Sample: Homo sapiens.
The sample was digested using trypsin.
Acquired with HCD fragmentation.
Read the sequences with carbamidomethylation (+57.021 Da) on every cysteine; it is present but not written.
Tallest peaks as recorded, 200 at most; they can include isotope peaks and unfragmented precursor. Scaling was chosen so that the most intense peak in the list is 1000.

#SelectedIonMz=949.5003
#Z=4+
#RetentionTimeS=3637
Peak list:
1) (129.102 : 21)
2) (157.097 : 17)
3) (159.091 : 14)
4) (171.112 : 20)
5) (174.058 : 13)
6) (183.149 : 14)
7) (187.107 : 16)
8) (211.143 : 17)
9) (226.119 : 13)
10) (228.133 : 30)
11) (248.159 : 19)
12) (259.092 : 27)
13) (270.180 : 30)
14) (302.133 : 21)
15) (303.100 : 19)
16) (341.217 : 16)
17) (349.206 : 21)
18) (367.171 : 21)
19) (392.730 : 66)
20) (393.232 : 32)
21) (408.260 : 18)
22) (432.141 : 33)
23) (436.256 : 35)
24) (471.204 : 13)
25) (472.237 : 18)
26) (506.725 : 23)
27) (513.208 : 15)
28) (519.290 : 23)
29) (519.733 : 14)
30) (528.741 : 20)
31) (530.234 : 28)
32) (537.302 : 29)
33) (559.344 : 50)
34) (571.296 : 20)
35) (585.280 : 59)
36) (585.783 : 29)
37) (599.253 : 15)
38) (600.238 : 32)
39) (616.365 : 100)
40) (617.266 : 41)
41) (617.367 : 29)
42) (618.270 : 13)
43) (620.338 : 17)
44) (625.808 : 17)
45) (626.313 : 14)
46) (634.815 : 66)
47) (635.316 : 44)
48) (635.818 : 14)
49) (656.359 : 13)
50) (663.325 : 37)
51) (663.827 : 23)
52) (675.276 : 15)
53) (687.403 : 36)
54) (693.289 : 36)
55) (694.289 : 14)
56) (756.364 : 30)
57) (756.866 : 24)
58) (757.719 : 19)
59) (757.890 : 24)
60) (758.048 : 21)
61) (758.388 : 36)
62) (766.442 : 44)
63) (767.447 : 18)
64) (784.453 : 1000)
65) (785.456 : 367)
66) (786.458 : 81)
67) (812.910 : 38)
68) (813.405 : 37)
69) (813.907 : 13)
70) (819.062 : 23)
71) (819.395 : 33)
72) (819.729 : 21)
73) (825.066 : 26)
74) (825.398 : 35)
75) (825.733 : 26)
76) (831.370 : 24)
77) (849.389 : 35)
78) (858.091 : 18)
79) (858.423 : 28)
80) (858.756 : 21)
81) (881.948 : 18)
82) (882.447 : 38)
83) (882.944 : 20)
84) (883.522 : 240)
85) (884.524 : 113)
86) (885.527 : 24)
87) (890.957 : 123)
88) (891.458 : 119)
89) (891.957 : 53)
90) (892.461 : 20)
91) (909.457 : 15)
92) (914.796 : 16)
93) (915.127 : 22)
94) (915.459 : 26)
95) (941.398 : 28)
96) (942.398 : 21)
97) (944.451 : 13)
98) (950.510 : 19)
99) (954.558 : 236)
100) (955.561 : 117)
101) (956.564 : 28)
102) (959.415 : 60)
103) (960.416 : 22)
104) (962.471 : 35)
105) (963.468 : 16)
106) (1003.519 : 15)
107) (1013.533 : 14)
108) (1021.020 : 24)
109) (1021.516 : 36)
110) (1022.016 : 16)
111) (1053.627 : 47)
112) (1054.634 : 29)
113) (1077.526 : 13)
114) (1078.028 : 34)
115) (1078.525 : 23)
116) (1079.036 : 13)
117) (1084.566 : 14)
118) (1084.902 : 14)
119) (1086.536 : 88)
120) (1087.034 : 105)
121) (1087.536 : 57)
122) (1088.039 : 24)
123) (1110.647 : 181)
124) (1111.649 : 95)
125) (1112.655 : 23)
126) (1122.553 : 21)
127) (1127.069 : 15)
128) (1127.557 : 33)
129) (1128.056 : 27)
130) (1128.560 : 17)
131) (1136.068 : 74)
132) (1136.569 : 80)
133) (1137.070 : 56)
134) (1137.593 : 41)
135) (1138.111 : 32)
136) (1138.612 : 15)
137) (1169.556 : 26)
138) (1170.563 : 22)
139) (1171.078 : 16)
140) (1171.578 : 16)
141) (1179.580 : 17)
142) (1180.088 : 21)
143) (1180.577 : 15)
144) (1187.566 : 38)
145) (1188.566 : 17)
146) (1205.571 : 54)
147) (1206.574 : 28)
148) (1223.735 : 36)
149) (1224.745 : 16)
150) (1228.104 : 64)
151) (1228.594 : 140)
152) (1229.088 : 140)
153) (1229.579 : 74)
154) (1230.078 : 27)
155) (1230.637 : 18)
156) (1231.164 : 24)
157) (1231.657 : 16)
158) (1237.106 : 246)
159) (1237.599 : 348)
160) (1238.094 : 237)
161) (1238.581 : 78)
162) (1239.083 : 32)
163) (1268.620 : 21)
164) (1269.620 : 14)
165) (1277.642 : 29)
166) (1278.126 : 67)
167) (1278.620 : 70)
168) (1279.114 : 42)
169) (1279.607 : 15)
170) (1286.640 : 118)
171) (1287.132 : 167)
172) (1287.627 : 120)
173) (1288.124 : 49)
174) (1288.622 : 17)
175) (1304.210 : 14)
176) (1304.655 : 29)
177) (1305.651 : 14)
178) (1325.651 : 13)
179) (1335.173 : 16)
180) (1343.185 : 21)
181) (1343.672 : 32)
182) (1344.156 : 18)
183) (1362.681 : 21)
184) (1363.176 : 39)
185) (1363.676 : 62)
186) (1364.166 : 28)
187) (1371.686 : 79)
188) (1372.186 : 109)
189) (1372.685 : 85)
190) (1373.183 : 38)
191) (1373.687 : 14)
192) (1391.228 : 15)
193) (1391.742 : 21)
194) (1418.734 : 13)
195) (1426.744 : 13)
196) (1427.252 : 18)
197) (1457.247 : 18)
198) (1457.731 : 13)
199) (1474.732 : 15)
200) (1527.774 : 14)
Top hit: QTHYSPGSTPLVGWLRPYMVSDVLGVAVPAGPLTTK
Reliability: confident
Modified residues: none
Elemental formula: C174H272N44O49S
Precursor mass error: -3.8 ppm
Share of listed intensity explained: 84%
Backbone bonds with an ion: 27 of 35
Protein: Snurportin-1 (SNUPN, O95149)
Location: 263-298
Taxon: Homo sapiens
Labelled peaks: 129.10: y1-H2O, 157.10: VG internal, 159.09: immonium W, 171.11: LG internal, 183.15: PL-CO internal, 187.11: VS internal, 211.14: PL internal, 226.12: PAG internal, 228.13: GVA internal, 248.16: y2, 270.18: LVG internal, 302.13: VSD internal, 341.22: LGVA internal, 349.21: y3, 367.17: b3, 392.73: y8^2, 393.23: y8^2 iso1, 436.26: PAGPL internal, 471.20: b9-H2O^2, 513.21: b4-NH3, 519.73: b10-H2O^2, 528.74: b10^2, 530.23: b4, 537.30: PAGPLT internal, 559.34: y5, 585.28: b11^2, 585.78: b11^2 iso1, 599.25: b5-H2O, 600.24: b5-NH3, 616.37: y6, 617.27: b5, 617.37: y6 iso1, 618.27: b5 iso1, 625.81: b12-H2O^2, 626.31: b12-H2O^2 iso1, 634.82: b12^2, 635.32: b12^2 iso1, 635.82: b12^2 iso2, 663.33: b13^2, 663.83: b13^2 iso1, 687.40: y7, 693.29: PYMVSD internal, 694.29: PYMVSD internal iso1, 756.36: b14^2, 756.87: b14^2 iso1, 757.72: b20^3, 758.05: b20^3 iso1, 758.39: b20^3 iso2, 766.44: y8-H2O, 767.45: y8-H2O iso1, 784.45: y8, 785.46: y8 iso1, 786.46: y8 iso2, 812.91: b15^2, 813.41: b15^2 iso1, 813.91: b15^2 iso2, 825.07: b22^3, 825.40: b22^3 iso1, 825.73: b22^3 iso2, 858.09: b23^3, 858.42: b23^3 iso1, 858.76: b23^3 iso2, 881.95: b16-H2O^2, 882.45: b16-NH3^2, 882.94: b16-NH3^2 iso1, 883.52: y9, 884.52: y9 iso1, 885.53: y9 iso2, 890.96: b16^2, 891.46: b16^2 iso1, 891.96: b16^2 iso2, 892.46: b16^2 iso3, 914.80: b25^3, 915.13: b25^3 iso1, 915.46: b25^3 iso2, 954.56: y10, 955.56: y10 iso1, 956.56: y10 iso2, 959.42: b9, 960.42: b9 iso1, 1021.02: b18^2, 1021.52: b18^2 iso1, 1022.02: b18^2 iso2, 1053.63: y11, 1054.63: y11 iso1, 1077.53: b19-H2O^2, 1078.03: b19-NH3^2, 1078.53: b19-NH3^2 iso1, 1079.04: b19-NH3^2 iso2, 1086.54: b19^2, 1087.03: b19^2 iso1, 1087.54: b19^2 iso2, 1088.04: b19^2 iso3, 1110.65: y12, 1111.65: y12 iso1, 1112.66: y12 iso2, 1127.07: b20-H2O^2, 1127.56: b20-NH3^2, 1128.06: b20-NH3^2 iso1, 1128.56: b20-NH3^2 iso2, 1136.07: b20^2, 1136.57: b20^2 iso1, 1137.07: b20^2 iso2, 1169.56: b11, 1170.56: b11 iso1, 1179.58: b21^2, 1180.09: b21^2 iso1, 1223.74: y13, 1224.75: y13 iso1, 1228.10: b22-H2O^2, 1228.59: b22-NH3^2, 1229.09: b22-NH3^2 iso1, 1237.11: b22^2, 1237.60: b22^2 iso1, 1238.09: b22^2 iso2, 1268.62: b12, 1269.62: b12 iso1, 1278.13: b23-NH3^2, 1278.62: b23-NH3^2 iso1, 1279.11: b23-NH3^2 iso2, 1279.61: b23-NH3^2 iso3, 1286.64: b23^2, 1287.13: b23^2 iso1, 1287.63: b23^2 iso2, 1288.12: b23^2 iso3, 1325.65: b13, 1343.19: b24^2, 1362.68: b25-H2O^2, 1363.18: b25-H2O^2 iso1, 1363.68: b25-H2O^2 iso2, 1371.69: b25^2, 1372.19: b25^2 iso1, 1372.69: b25^2 iso2, 1373.18: b25^2 iso3